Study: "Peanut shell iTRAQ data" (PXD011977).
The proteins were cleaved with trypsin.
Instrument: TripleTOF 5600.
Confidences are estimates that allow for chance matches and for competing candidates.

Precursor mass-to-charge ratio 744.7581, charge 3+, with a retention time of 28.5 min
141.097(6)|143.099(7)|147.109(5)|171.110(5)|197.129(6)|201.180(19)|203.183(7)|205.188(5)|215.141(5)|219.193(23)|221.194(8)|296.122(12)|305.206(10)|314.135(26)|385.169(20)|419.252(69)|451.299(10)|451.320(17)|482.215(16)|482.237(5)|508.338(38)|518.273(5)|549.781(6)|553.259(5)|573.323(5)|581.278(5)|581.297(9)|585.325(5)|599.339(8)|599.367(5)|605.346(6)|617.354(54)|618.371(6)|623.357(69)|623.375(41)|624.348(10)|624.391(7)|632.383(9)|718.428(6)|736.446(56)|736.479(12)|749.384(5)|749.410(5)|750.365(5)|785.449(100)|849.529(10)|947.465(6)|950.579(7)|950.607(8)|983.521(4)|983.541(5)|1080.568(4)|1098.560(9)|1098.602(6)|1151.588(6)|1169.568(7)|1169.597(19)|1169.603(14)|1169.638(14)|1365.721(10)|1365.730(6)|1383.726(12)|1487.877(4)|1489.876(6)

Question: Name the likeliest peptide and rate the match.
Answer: (+304.21)-NPTPAPTDALTLLN(+0.98)GK(+304.21) (99%)

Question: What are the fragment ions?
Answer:
internal PTD-H2O 296.122
internal PTD 314.135
internal APTD 385.169
b1+ 419.252
y1+ 451.320
y2+ 508.338
internal PAPTDA 553.259
b3-H2O+ 599.339
y15+++ 605.346
b3+ 617.354
y3+ 623.357
y4+ 736.446
b5+ 785.449
y5+ 849.529
y6+ 950.579
b7+ 983.541
b8-H2O+ 1080.568
b8+ 1098.560
b9-H2O+ 1151.588
b9+ 1169.603
b11-H2O+ 1365.730
b11+ 1383.726